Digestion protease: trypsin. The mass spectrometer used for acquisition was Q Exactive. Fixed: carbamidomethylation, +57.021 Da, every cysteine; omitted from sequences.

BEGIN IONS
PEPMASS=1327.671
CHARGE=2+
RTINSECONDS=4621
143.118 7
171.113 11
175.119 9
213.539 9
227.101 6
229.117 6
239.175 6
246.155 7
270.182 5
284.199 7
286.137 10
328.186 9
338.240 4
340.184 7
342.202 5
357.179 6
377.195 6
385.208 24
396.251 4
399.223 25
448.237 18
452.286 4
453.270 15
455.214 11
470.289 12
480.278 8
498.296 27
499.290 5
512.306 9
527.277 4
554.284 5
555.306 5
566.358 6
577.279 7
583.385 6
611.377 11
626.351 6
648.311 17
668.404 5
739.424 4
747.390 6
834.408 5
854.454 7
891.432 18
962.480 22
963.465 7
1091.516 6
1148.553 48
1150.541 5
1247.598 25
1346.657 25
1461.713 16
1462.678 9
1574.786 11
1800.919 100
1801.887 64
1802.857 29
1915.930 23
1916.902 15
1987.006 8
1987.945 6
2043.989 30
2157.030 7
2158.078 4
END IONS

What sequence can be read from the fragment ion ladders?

A precursor at m/z 1327.671 with charge 2+ means a neutral mass of 2653.327 Da.

Start at 19.018 (water plus a proton) and follow the y series from the C-terminus:
y1 175.119: +156.101 = R
y2 246.155: +71.036 = A
y3 377.195: +131.040 = M
y4 448.237: +71.042 = A
y5 577.279: +129.042 = E
y6 648.311: +71.032 = A
y7 747.390: +99.079 = V
y8 834.408: +87.018 = S
y9 891.432: +57.024 = G
y10 962.480: +71.048 = A
y11 1091.516: +129.036 = E
y12 1148.553: +57.037 = G
y? 1461.713: +313.160 = a gap, left open
y? 1574.786: +113.073 = L/I
Taking the last y ion from MH+ leaves 1079.55 = a gap, left open

Starting from a proton (1.007), the b series reads from the N-terminus:
b2 171.113: +170.106 = possibly A + V, or G + L/I (order not shown)
b3 270.182: +99.069 = V
b4 385.208: +115.026 = D
b5 498.296: +113.088 = L/I
b6 611.377: +113.081 = L/I
b7 668.404: +57.027 = G
b8 739.424: +71.020 = A
b9 854.454: +115.030 = D

Joining the ladders at b 854.454 and y 1574.786: 226.10 = possibly E + P (order not shown)

Sequence with mass gaps: (170.106 Da)VDLLGAD(226.10 Da)L(313.160 Da)GEAGSVAEAMAR. Each L may be isoleucine.

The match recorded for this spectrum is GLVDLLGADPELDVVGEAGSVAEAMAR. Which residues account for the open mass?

170.106: GL, 170.106 by calculation
226.10: PE, 226.095 by calculation
313.160: DVV, 313.164 by calculation
Its calculated mass is 2653.327 Da, and the precursor gives 2653.327.

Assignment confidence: 99%
Peaks accounted for: y12 = 1148.553; y21 = 2043.989; b5 = 498.296; internal-DLLG = 399.223; y13 = 1247.598; y14 = 1346.657; b4 = 385.208; y19 = 1915.930; y10 = 962.480; y4 = 448.237; y9 = 891.432; y6 = 648.311; y15 = 1461.713; b6 = 611.377; y16 = 1574.786; b2 = 171.113; internal-DPEL = 455.214; y1 = 175.119; internal-LVD = 328.186; b5-H2O = 480.278; y5 = 577.279; b9 = 854.454; y22 = 2157.030; y2 = 246.155; internal-PEL = 340.184; a2 = 143.118; internal-LLG = 284.199; internal-LGAD = 357.179; internal-PE = 227.101; y3 = 377.195; internal-DL = 229.117; y11 = 1091.516; a6 = 583.385; y7 = 747.390; b3 = 270.182; y8 = 834.408; b7 = 668.404; internal-PELDV = 554.284; internal-DLL = 342.202; b8 = 739.424